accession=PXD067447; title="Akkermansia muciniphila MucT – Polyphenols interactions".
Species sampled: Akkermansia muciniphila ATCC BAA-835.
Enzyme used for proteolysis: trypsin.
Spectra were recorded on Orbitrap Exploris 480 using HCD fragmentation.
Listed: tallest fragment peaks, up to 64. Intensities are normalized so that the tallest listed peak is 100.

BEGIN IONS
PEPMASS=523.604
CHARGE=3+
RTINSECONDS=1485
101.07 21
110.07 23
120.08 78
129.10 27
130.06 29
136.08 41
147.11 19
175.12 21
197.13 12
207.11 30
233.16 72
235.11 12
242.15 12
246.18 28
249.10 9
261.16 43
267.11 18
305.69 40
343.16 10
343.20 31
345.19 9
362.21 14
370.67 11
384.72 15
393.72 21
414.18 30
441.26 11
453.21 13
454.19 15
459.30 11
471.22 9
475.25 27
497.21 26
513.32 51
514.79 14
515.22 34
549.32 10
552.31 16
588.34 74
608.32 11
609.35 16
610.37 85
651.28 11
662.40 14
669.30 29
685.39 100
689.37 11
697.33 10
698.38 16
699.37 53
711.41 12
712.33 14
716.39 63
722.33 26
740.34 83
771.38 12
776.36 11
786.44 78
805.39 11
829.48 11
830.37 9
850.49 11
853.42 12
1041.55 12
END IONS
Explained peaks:
147.11  y_1
246.18  y_2
475.25  y_4
588.34  y_5
716.39  y_6
829.48  y_7
267.11  b_2
414.18  b_3
515.22  b_4
669.30  b_6
740.34  b_7
370.67  b_7 2+
853.42  b_8
129.10  y_1-H2O
698.38  y_6-H2O
699.37  y_6-NH3
249.10  b_2-H2O
497.21  b_4-H2O
651.28  b_6-H2O
722.33  b_7-H2O
242.15  internal-IQ
471.22  internal-QLND
101.07  Imm-Q
110.07  Imm-H
120.08  Imm-F
Top hit: EHFTPGAIQLNDVK
Reliability: 0.90
PTMs: none; Chemical formula: C70H109N19O22; Monoisotopic mass: 1567.7995 Da; Share of listed intensity explained: 44%; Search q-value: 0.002; Protein match: Tyrosine--tRNA ligase (Amuc_0140, B2ULU0); Position in protein: 353-366; Residues whose order the peaks leave open: E1-H2, P5-G6, N11-D12